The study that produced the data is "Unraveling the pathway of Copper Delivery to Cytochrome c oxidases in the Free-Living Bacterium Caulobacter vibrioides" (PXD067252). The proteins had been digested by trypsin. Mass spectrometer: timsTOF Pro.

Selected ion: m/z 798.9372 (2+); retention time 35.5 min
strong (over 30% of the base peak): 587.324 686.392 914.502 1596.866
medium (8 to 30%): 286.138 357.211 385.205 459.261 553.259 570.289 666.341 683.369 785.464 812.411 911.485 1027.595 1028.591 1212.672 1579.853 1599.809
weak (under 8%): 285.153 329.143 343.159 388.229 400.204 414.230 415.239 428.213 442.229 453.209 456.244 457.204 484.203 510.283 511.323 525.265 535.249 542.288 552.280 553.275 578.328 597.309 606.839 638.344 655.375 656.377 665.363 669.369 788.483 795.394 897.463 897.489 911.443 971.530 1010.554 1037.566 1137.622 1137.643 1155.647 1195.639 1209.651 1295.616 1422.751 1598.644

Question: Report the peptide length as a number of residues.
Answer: 15 residues in total.

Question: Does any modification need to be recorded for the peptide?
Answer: Nope.

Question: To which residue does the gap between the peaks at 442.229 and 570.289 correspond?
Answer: Observed difference: 128.060. Matching residue: glutamine (Q). Residue mass: 128.059.

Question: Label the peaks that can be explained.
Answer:
* 388.229 = y3
* 459.261 = y4
* 587.324 = y5
* 686.392 = y6
* 785.464 = y7
* 914.502 = y8
* 1027.595 = y9
* 1155.647 = y10
* 578.328 = y10 2+
* 1212.672 = y11
* 606.839 = y11 2+
* 656.377 = y12 2+
* 286.138 = b3
* 385.205 = b4
* 442.229 = b5
* 570.289 = b6
* 683.369 = b7
* 812.411 = b8
* 911.485 = b9
* 1010.554 = b10
* 1209.651 = b12
* 1422.751 = b14
* 669.369 = y6-NH3
* 897.489 = y8-NH3
* 1137.643 = y10-H2O
* 1195.639 = y11-NH3
* 552.280 = b6-H2O
* 553.259 = b6-NH3
* 665.363 = b7-H2O
* 666.341 = b7-NH3
* 795.394 = b8-NH3
* 357.211 = a4
* 655.375 = a7
* 1596.866 = p
* 285.153 = int(VGQ)
* 329.143 = int(GDVG)
* 428.213 = int(GQIE)
* 456.244 = int(EVVQ)
* 1028.591 = y9 M+1

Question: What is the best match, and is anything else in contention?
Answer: LGDVGQIEVVQANVR
Match confidence: 99%

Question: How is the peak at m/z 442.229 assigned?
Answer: m/z 442.229 = b5; the first 5 residues (LGDVG), charge 1+.